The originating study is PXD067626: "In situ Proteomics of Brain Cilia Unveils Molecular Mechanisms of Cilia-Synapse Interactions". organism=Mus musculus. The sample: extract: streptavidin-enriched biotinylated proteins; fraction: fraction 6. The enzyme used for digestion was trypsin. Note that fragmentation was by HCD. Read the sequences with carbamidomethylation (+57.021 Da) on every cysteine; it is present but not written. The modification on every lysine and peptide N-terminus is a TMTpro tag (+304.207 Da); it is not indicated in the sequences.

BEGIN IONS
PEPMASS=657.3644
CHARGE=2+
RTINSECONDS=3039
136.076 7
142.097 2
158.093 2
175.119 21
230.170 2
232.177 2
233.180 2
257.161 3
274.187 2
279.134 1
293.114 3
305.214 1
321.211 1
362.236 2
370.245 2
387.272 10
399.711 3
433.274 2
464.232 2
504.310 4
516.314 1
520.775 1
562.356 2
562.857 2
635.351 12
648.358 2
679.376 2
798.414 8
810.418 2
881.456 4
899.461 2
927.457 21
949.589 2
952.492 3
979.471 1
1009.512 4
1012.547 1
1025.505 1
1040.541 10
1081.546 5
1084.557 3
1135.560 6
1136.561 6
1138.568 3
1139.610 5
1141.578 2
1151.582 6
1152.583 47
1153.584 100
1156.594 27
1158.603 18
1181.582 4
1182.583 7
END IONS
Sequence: GAAMYELVR - confident
Molecular formula: C52[13C]7H97N13[15N]2O16S; Error: +0.6 ppm; Intensity explained: 33%; Backbone bonds with an ion: 8 of 8; Protein match: V-type proton ATPase catalytic subunit A (Atp6v1a, P50516); Position in protein: 36-44; Organism: Mus musculus; Cleavage: one end was not made by the enzyme; Order not fixed by the main ion series: none
Ions assigned:
| m/z | ion |
|---|---|
| 136.076 | imm Y |
| 158.093 | y1-17 |
| 175.119 | y1 |
| 257.161 | y2-17 |
| 274.187 | y2 |
| 305.214 | cleaved tag |
| 362.236 | b1 |
| 370.245 | y3-17 |
| 387.272 | y3 |
| 433.274 | b2 |
| 504.310 | b3 |
| 516.314 | y4 |
| 635.351 | b4 |
| 648.358 | parent-18^2 |
| 679.376 | y5 |
| 798.414 | b5 |
| 810.418 | y6 |
| 881.456 | y7 |
| 899.461 | a6 |
| 927.457 | b6 |
| 952.492 | y8 |
| 1012.547 | a7 |
| 1040.541 | b7 |
| 1139.610 | b8 |